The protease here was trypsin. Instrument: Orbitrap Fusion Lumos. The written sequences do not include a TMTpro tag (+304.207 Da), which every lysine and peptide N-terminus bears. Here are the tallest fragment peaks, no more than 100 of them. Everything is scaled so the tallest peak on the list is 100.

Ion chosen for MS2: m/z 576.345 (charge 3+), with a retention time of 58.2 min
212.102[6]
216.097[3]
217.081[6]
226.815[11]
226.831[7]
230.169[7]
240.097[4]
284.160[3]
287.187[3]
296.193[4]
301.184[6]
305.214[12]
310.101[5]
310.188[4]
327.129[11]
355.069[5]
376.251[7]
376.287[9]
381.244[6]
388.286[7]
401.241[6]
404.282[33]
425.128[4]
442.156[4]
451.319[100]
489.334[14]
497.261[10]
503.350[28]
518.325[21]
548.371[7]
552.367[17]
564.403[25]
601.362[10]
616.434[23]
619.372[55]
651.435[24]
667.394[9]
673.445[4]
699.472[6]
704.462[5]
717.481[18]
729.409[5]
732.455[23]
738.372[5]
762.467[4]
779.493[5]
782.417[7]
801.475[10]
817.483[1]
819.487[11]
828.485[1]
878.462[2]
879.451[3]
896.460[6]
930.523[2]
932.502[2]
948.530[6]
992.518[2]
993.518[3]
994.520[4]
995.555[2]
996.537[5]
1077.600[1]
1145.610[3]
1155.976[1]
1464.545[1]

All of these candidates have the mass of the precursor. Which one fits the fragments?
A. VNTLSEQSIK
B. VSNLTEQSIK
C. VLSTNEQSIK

Option A. b and y ions matched in the spectrum: 10 for A, 7 for B and 7 for C.

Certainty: 99%
Peak identities:
- 451.319: y1
- 564.403: y2
- 651.435: y3
- 779.493: y4
- 404.282: b1
- 518.325: b2
- 619.372: b3
- 732.455: b4
- 819.487: b5
- 948.530: b6
- 762.467: y4-NH3
- 381.244: y4-H2O++
- 601.362: b3-H2O
- 801.475: b5-H2O
- 930.523: b6-H2O
- 1145.610: b8-H2O
- 376.287: a1
- 704.462: a4
- 216.097: NT internal
- 217.081: SE internal
- 305.214: intact tag